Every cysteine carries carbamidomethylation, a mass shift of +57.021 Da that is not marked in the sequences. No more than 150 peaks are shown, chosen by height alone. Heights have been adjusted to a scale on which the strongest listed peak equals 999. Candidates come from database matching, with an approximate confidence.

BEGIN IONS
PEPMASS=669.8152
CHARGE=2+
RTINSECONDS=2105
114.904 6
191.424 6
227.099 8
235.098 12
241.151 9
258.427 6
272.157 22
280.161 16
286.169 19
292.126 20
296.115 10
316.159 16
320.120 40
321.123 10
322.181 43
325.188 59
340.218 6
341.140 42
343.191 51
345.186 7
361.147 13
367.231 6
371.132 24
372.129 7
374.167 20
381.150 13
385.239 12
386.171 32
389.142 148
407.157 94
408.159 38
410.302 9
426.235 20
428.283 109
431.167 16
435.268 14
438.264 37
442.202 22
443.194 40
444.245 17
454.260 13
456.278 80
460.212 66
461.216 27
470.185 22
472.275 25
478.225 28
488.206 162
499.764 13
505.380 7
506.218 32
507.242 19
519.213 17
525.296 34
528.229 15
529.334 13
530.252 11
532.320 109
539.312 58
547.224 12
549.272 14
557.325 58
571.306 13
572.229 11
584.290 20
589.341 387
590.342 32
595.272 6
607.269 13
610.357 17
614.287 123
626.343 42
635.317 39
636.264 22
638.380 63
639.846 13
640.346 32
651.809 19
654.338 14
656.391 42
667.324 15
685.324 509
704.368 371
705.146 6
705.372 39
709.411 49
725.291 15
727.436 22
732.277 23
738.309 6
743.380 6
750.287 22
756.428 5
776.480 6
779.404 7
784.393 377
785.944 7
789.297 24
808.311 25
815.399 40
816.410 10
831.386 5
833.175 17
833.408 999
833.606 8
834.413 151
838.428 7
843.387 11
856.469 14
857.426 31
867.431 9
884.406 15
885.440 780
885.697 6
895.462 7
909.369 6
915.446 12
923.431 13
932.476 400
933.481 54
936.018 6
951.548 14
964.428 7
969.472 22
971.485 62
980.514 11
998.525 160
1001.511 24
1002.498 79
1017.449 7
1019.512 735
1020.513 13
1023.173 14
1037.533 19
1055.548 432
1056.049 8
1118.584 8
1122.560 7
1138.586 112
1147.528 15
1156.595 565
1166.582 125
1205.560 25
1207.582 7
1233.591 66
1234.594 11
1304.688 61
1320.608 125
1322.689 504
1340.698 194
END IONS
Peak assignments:
- 322.181: y2+
- 435.268: y3+
- 532.320: y4+
- 589.341: y5+
- 704.368: y6+
- 833.408: y7+
- 932.476: y8+
- 1019.512: y9+
- 1166.582: y10+
- 320.120: b3+
- 407.157: b4+
- 506.218: b5+
- 750.287: b7+
- 1017.449: b10+
- 815.399: y7-H2O+
- 915.446: y8-NH3+
- 389.142: b4-H2O+
- 488.206: b5-H2O+
- 732.277: b7-H2O+
- 789.297: b8-H2O+
- 292.126: a3+
- 478.225: a5+
- 321.123: b3+ iso1
- 408.159: b4+ iso1
- 590.342: y5+ iso1
- 705.372: y6+ iso1
- 834.413: y7+ iso1
- 933.481: y8+ iso1
- 1020.513: y9+ iso1
Sequence: DGFSVEDGPLFR
Confidence in the match: 99%
Modified residues: none; Molecular formula: C60H87N15O20; Monoisotopic mass: 1337.6252 Da; Error: -7.0 ppm; Explained intensity: 40%; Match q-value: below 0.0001; Protein match: Uncharacterized protein (PDIGIT_LOCUS2632, A0A9W4U757); Taxon: Periconia digitata; Measured neutral mass: 1337.616 Da; Residues the ladder does not order: D1-G2, F11-R12

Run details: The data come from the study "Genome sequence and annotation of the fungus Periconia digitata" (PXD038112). Source species: Periconia digitata. Experimental condition: strain: Y3 (CNCM I-4278); material: mycelium. Proteins were digested with trypsin. The instrument was timsTOF Pro.